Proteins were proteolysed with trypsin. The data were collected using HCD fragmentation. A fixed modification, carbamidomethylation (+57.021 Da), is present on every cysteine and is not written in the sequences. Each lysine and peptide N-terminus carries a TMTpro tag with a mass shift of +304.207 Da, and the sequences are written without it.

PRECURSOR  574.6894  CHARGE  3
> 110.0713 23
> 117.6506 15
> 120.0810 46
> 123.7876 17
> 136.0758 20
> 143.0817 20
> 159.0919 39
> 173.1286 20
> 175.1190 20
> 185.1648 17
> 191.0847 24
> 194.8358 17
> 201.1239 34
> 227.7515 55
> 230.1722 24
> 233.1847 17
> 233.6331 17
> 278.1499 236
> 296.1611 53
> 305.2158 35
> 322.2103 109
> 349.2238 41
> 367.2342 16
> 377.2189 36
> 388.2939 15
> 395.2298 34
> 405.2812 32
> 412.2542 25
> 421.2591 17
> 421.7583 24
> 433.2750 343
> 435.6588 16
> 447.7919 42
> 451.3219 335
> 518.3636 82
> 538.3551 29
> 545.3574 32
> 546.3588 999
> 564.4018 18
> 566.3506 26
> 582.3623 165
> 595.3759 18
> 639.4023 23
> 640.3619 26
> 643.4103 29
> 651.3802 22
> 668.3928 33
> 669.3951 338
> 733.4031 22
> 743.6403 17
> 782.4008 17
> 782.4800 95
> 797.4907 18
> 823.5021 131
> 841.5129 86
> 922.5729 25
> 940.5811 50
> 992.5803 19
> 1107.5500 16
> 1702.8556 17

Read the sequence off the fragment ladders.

The precursor m/z of 574.6894 at charge 3+ translates to a neutral mass of 1721.046 Da.

y ions, from the C-terminus, starting at water plus a proton (19.018):
y1 451.3219: +432.3041 = K(+304.21)
y2 582.3623: +131.0404 = M
y3 669.3951: +87.0328 = S
y4 782.4800: +113.0849 = L/I
Interval from the last y ion to the full peptide (MH+): 939.57 = an unresolved gap

b ions: N-terminus first, starting mass one proton (1.007):
b1 433.2750: +432.2677 = Q with the terminal +304.21
b2 546.3588: +113.0838 = L/I
b3 643.4103: +97.0515 = P
b5 841.5129: +198.1026 = a gap that could be P + T
b6 940.5811: +99.0682 = V

Putting the steps together: QLP<198.1026>VLSMK. This is not a full sequence. Read L as L or I.

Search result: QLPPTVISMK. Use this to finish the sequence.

198.1026 Da is PT, whose residues add up to 198.100.
The whole peptide comes to 1721.041 Da, against 1721.046 measured.

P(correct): 99%
Ions assigned: b2 (546.3588), b1 (433.2750), y3 (669.3951), y1 (451.3219), int. PPT-H2O (278.1499), y2 (582.3623), b5-H2O (823.5021), y4 (782.4800), b5 (841.5129), a2 (518.3636), int. PPT (296.1611), b6 (940.5811), whole tag (305.2158), int. PPTV (395.2298), int. TV (201.1239), a1 (405.2812), b3 (643.4103), b6-H2O (922.5729), y3-H2O (651.3802), int. TV-CO (173.1286)